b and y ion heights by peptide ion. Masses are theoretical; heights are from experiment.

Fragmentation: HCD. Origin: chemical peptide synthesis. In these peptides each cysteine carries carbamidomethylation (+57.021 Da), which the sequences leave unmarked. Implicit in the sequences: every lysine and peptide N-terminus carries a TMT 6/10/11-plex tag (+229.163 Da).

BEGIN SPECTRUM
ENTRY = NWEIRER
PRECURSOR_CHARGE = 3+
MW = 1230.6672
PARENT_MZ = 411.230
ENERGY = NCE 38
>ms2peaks
175.119 Th, 460 <y_1>;
230.635 Th, 40 <y_3++>;
287.177 Th, 1000 <y_4++>;
304.162 Th, 200 <y_2>;
344.213 Th, 580 <b_1>;
351.698 Th, 20 <y_5++>;
444.738 Th, 60 <y_6++>;
460.263 Th, 20 <y_3>;
464.764 Th, 30 <b_5++>;
530.292 Th, 330 <b_2>;
573.347 Th, 20 <y_4>;
659.335 Th, 210 <b_3>;
702.389 Th, 10 <y_5>;
772.419 Th, 10 <b_4>
END SPECTRUM

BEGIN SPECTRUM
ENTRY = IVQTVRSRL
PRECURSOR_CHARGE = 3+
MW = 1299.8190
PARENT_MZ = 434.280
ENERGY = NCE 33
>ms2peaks
132.102 Th, 230 <y_1>;
288.203 Th, 40 <y_2>;
315.706 Th, 70 <y_5++>;
343.254 Th, 690 <b_1>;
375.235 Th, 290 <y_3>;
430.259 Th, 70 <y_7++>;
442.323 Th, 1000 <b_2>;
463.803 Th, 100 <b_6++>;
479.793 Th, 310 <y_8++>;
507.319 Th, 130 <b_7++>;
570.381 Th, 400 <b_3>;
671.429 Th, 240 <b_4>;
859.511 Th, 30 <y_7>
END SPECTRUM

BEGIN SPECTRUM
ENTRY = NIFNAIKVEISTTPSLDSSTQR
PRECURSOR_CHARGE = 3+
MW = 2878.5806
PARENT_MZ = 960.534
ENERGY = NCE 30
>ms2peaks
175.119 Th, 290 <y_1>;
344.213 Th, 220 <b_1>;
457.297 Th, 230 <b_2>;
495.746 Th, 90 <y_9++>;
578.289 Th, 1000 <y_5>;
604.366 Th, 120 <b_3>;
630.397 Th, 490 <b_7++>;
679.932 Th, 470 <b_8++>;
693.316 Th, 90 <y_6>;
718.409 Th, 130 <b_4>;
744.453 Th, 990 <b_9++>;
789.446 Th, 160 <b_5>;
800.995 Th, 720 <b_10++>;
844.511 Th, 340 <b_11++>;
893.432 Th, 60 <y_8>;
895.035 Th, 410 <b_12++>;
902.530 Th, 200 <b_6>;
945.559 Th, 980 <b_13++>;
989.536 Th, 190 <y_16++>;
990.485 Th, 910 <y_9>;
1037.601 Th, 100 <b_15++>;
1046.078 Th, 100 <y_17++>;
1081.597 Th, 130 <y_18++>;
1091.533 Th, 290 <y_10>;
1138.618 Th, 170 <y_19++>;
1151.657 Th, 780 <b_17++>;
1192.580 Th, 230 <y_11>;
1195.173 Th, 70 <b_18++>;
1212.153 Th, 360 <y_20++>;
1268.695 Th, 140 <y_21++>;
1279.612 Th, 510 <y_12>;
1353.242 Th, 170 <b_21++>;
1392.697 Th, 300 <y_13>;
1521.739 Th, 210 <y_14>;
1620.807 Th, 120 <y_15>
END SPECTRUM

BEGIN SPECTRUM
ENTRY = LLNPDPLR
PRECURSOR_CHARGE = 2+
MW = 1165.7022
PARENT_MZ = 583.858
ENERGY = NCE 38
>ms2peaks
175.119 Th, 330 <y_1>;
288.203 Th, 10 <y_2>;
343.254 Th, 190 <b_1>;
385.256 Th, 1000 <y_3>;
456.338 Th, 100 <b_2>;
570.381 Th, 130 <b_3>;
597.336 Th, 10 <y_5>;
667.434 Th, 10 <b_4>;
782.461 Th, 220 <b_5>;
824.462 Th, 20 <y_7>
END SPECTRUM

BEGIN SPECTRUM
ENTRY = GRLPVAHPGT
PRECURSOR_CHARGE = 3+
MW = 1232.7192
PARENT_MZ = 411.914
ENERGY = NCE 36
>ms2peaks
120.066 Th, 40 <y_1>;
177.087 Th, 60 <y_2>;
222.150 Th, 190 <b_2++>;
274.140 Th, 520 <y_3>;
278.692 Th, 40 <b_3++>;
287.192 Th, 30 <b_1>;
327.218 Th, 100 <b_4++>;
376.753 Th, 420 <b_5++>;
412.271 Th, 1000 <b_6++>;
443.293 Th, 130 <b_2>;
480.801 Th, 810 <b_7++>;
556.377 Th, 50 <b_3>;
653.430 Th, 30 <b_4>;
752.498 Th, 230 <b_5>;
823.535 Th, 560 <b_6>
END SPECTRUM